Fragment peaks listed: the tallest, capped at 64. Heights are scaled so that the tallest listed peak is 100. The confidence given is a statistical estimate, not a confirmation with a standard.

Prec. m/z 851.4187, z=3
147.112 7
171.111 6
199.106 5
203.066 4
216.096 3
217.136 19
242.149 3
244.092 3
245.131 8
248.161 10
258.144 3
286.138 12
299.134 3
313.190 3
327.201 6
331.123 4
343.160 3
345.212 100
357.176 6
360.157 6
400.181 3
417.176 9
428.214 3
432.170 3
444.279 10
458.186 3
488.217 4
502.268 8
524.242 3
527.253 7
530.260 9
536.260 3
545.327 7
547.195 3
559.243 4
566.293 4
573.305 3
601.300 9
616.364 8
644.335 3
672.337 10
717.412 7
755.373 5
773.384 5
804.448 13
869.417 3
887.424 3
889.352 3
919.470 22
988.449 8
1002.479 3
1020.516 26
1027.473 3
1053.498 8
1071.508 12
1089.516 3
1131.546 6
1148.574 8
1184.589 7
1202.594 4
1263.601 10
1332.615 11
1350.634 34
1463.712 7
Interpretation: MLDGLAATNTTISDQTDSTATVPTK [very high]
Molecular formula: C105H178N28O43S | Backbone bonds with an ion: 22 of 24 | Measured neutral mass: 2551.234 Da
Annotation: 345.212 = y3, 1350.634 = y13, 1020.516 = y10, 919.470 = y9, 217.136 = a2, 804.448 = y8, 1071.508 = b11-H2O, 286.138 = int(LDG), 1332.615 = y13-H2O, 248.161 = y2, 672.337 = b7, 444.279 = y4, 1263.601 = y12, 601.300 = b6, 417.176 = b4, 530.260 = b5, 1148.574 = y11, 502.268 = a5, 616.364 = y6, 245.131 = b2, 147.112 = y1, 717.412 = y7, 545.327 = y5, 1184.589 = b12-H2O, 1463.712 = y14, 1131.546 = y11-NH3, 171.111 = int(GL), 357.176 = int(DGLA), 360.157 = b3, 327.201 = y3-H2O, 199.106 = int(PT), 773.384 = b8, 755.373 = b8-H2O, 203.066 = int(SD), 1202.594 = b12, 331.123 = int(SDQ), 887.424 = b9, 1089.516 = b11, 216.096 = int(TN), 244.092 = int(DQ), 573.305 = a6, 869.417 = b9-H2O, 432.170 = int(SDQT), 242.149 = int(GLA)

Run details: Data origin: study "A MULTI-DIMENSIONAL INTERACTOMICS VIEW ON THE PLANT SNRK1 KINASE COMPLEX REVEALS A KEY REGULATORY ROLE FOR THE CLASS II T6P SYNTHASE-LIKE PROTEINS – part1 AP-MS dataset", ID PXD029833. The sample was prepared from Arabidopsis thaliana. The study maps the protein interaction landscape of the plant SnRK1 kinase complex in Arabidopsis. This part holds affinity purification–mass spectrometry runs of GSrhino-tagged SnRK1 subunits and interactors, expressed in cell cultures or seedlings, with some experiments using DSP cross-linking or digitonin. The peptides result from digestion with trypsin.